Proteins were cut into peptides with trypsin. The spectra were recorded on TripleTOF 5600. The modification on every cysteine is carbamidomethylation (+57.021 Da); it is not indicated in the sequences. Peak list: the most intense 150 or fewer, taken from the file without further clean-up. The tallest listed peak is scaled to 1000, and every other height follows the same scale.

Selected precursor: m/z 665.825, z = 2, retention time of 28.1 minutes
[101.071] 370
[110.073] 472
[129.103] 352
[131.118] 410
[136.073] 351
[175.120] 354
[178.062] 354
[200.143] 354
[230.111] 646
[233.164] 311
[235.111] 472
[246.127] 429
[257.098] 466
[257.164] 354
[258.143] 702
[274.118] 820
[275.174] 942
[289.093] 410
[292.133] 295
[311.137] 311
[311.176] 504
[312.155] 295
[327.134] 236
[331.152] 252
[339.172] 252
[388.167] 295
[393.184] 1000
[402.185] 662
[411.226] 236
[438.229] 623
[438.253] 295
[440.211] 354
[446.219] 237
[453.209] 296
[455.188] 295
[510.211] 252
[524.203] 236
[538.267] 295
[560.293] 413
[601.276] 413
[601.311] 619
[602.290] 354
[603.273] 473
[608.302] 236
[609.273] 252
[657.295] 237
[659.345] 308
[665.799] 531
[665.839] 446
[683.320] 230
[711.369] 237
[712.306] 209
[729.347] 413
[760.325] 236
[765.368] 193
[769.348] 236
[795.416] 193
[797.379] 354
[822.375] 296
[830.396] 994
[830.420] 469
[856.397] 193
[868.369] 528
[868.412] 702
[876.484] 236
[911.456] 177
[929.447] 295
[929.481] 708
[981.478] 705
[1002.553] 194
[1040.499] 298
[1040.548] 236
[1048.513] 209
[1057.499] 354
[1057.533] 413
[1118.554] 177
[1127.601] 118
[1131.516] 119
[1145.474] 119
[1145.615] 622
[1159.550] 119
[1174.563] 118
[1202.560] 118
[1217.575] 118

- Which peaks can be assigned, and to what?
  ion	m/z
y2 +QK	275.174
y3 +Y	438.229
y5 +QY	729.347
y6 +T	830.396
y7 +V	929.481
y8 +Q	1057.533
y9 +C	1217.575
y9²⁺	609.273
b2 +LC	274.118
b3 +Q	402.185
b5 +VT	602.290
y2-NH3	258.143
y7-H2O	911.456
y8-NH3	1040.499
a2	246.127
parent-NH3²⁺	657.295
int. QYY	455.188
Q immonium	101.071
Y immonium	136.073

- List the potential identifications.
  * LCQVTQYYQK	0.99

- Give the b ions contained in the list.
  b2, b3 and b5.

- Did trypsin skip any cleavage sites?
  Zero.

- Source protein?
  Forkhead-associated domain-containing protein 1 (Fhad1, A6PWD2), residues 915 to 924.